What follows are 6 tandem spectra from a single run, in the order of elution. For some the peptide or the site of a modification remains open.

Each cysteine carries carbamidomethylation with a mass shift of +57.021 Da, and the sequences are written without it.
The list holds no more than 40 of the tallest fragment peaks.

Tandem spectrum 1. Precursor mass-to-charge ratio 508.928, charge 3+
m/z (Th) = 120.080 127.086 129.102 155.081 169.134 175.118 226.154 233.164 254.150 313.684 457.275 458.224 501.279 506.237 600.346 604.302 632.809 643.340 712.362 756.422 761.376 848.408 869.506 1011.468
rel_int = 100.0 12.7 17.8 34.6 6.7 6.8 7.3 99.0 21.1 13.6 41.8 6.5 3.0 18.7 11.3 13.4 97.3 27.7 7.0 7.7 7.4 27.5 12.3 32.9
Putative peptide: FIGPVYSKEEAER
Confidence in the match: near certain, 99%
Calculated mass: 1523.7620 Da | Source protein: Carbamate kinase (arcC, Q88P54)
Matched peaks: 120.080 Imm-F, 127.086 int(GP-CO), 155.081 int(GP), 175.118 y1, 233.164 a2, 254.150 int(GPV), 458.224 int(KEEA), 506.237 y8^2, 604.302 y10^2, 632.809 y11^2, 761.376 y6, 848.408 y7, 1011.468 y8

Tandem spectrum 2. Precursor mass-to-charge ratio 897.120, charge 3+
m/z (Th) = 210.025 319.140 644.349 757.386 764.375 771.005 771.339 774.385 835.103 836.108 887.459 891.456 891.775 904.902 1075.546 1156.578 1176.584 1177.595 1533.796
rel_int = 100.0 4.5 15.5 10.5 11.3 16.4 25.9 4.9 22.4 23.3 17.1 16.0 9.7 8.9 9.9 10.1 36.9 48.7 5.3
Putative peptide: EDRPTSSKPSAPFITSTLQQAASNR
Confidence in the match: toss-up, 60%
Close rivals: something else [toss-up, 40%]
Matched peaks: 757.386 b14^2, 774.385 y7, 887.459 y8, 891.456 p-NH3^3, 1075.546 y10, 1176.584 y11, 1177.595 y11 M+1, 1533.796 y14

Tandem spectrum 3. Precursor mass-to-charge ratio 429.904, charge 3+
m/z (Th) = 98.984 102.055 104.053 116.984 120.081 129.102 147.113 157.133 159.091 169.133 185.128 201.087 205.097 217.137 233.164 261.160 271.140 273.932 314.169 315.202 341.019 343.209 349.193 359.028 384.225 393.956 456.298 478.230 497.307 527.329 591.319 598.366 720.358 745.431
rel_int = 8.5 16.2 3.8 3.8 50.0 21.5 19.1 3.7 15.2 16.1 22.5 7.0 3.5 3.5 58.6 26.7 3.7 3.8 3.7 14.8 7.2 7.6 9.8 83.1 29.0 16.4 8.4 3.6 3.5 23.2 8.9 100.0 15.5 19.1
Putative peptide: LAAQLAELEAMK
Confidence in the match: near certain, 99%
Calculated mass: 1286.6904 Da
Matched peaks: 102.055 Imm-E, 104.053 Imm-M, 129.102 y1-H2O, 147.113 y1, 157.133 a2, 185.128 b2, 349.193 y3, 384.225 b4, 478.230 y4, 497.307 b5, 591.319 y5, 720.358 y6

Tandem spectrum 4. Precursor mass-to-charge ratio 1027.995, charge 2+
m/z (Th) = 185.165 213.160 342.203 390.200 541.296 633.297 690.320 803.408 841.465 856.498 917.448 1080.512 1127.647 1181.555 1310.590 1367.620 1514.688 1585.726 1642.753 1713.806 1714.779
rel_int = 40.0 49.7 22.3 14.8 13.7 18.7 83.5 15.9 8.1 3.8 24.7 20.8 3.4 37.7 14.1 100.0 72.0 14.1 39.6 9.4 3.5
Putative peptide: VLEAGAFGETYNIGGWNEK
Confidence in the match: near certain, 99%
Calculated mass: 2053.9745 Da | Source protein: dTDP-glucose 4,6-dehydratase (rffG, Q88LZ1)
Matched peaks: 185.165 a2, 213.160 b2, 342.203 b3, 390.200 y3, 541.296 b6, 633.297 y5, 690.320 y6, 803.408 y7, 917.448 y8, 1080.512 y9, 1181.555 y10, 1310.590 y11, 1367.620 y12, 1514.688 y13, 1585.726 y14, 1642.753 y15, 1713.806 y16

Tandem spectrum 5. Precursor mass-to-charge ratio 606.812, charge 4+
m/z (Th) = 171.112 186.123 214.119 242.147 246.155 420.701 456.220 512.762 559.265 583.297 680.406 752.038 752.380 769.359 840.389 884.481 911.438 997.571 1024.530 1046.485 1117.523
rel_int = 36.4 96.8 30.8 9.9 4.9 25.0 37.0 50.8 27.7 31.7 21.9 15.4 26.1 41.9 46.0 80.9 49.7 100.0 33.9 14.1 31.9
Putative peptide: GIAEELRQDGFAILAAADHAEAR
Confidence in the match: very likely, 90%
Calculated mass: 2423.2193 Da | Source protein: Lysine decarboxylase (ldcC, A0A140FWL0)
Matched peaks: 171.112 b2, 214.119 int(AAA), 242.147 b3, 246.155 y2, 420.701 y8^2, 456.220 y9^2, 512.762 y10^2, 583.297 y5, 752.038 y21^3, 752.380 b7-NH3, 769.359 y7, 840.389 y8, 911.438 y9, 1024.530 y10

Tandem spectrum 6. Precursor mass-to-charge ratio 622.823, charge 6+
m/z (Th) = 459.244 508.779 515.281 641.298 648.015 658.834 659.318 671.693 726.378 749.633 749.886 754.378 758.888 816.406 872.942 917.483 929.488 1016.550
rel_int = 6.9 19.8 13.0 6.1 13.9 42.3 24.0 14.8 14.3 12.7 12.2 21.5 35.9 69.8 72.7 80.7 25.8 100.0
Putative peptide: LAAHPQIGEVPAFSAEANALLDSLATDFKLEHAER
Confidence in the match: very likely, 90%
Calculated mass: 3730.8955 Da | Source protein: Adenylosuccinate lyase (purB, Q88FR7)
Matched peaks: 459.244 b9^2, 508.779 b10^2, 515.281 y8^2, 641.298 y5, 658.834 y11^2, 749.886 y13-H2O^2, 754.378 y6, 758.888 y13^2, 816.406 y14^2, 872.942 y15^2, 917.483 b9, 929.488 y16^2, 1016.550 b10

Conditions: The sample was taken from Pseudomonas putida KT2440. Sample details: strain: PaW85 (KT2440 isogenic); material: whole cells; genotype: truA deletion; medium: M9 glucose + casamino acids; time: mid-log phase. Peptides were produced with trypsin as the protease. For these measurements the instrument was LTQ Orbitrap XL.